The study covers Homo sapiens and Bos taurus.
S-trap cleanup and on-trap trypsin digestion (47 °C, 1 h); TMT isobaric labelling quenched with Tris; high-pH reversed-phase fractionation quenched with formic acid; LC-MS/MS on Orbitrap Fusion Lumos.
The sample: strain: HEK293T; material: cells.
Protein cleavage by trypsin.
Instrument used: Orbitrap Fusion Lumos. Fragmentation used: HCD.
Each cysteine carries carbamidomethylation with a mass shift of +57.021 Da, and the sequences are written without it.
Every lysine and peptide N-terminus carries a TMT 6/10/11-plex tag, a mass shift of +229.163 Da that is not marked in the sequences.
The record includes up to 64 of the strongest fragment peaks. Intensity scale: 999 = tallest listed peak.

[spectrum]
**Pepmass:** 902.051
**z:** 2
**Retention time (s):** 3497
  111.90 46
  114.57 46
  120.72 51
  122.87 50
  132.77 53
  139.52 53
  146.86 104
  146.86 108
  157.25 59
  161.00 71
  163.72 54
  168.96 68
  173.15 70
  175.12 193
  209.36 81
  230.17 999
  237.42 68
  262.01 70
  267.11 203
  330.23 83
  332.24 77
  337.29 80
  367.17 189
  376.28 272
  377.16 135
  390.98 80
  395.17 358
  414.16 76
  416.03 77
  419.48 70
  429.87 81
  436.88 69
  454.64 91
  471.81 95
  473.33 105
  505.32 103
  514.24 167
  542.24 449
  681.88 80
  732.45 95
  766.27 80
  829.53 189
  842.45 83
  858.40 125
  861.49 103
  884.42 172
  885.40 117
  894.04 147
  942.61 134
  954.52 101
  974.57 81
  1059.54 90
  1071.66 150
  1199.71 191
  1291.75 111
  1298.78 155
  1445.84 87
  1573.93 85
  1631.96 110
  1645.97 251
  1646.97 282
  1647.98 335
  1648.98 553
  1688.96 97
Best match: QNKLEQVEK
Confidence: 0.99
Modified residues: only the fixed ones
Formula: C71[13C]12H142N17[15N]3O23
Calculated monoisotopic mass: 1802.0870 Da
Explained intensity: 29%
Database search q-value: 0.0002
Precursor neutral mass: 1802.087 Da
Order not shown by the fragments: Q1-K3
Fragment annotation:
* 376.28 = y1 +K
* 505.32 = y2 +E
* 732.45 = y4 +QV
* 861.49 = y5 +E
* 974.57 = y6 +L
* 829.53 = b3 +QNK
* 942.61 = b4 +L
* 471.81 = b4^2
* 1071.66 = b5 +E
* 1199.71 = b6 +Q
* 1298.78 = b7 +V
* 330.23 = a1
* 230.17 = whole tag